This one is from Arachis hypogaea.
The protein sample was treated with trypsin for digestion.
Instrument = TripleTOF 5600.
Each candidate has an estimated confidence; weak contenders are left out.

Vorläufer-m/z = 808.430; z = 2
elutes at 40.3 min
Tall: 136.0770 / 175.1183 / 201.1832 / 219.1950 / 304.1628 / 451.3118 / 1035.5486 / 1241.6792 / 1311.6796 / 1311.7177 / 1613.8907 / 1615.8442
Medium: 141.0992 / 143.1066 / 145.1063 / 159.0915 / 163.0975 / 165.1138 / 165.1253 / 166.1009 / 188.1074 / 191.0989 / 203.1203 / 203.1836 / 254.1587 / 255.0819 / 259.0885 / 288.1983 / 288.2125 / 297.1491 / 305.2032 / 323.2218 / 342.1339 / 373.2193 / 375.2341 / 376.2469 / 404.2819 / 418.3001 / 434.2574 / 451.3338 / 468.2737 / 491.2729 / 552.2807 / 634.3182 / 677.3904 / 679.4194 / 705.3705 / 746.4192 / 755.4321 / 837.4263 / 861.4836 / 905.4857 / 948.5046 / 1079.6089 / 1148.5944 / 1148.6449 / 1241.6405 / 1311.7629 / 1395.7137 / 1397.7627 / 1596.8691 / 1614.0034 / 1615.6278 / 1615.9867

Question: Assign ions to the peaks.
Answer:
y1 +R 175.1183
y2 +I 288.1983
y3 +S 375.2341
y7 861.4836
y8 +S 948.5046
y9 +S 1035.5486
y10 +L 1148.6449
b1 +[+304.2054]-Y 468.2737
b4 +LSS 755.4321
b8 1241.6792
y5-NH3 634.3182
y6-H2O 746.4192
imm(Y) 136.0770

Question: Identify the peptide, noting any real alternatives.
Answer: [+304.2054]-YLSSPLFESIR
Estimated confidence: secure

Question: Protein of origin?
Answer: Tryptophan synthase beta chain-like PALP domain-containing protein (Ahy_A09g044331, A0A445BJV5), residues 428 to 438 (other genes whose proteins hold it: 1).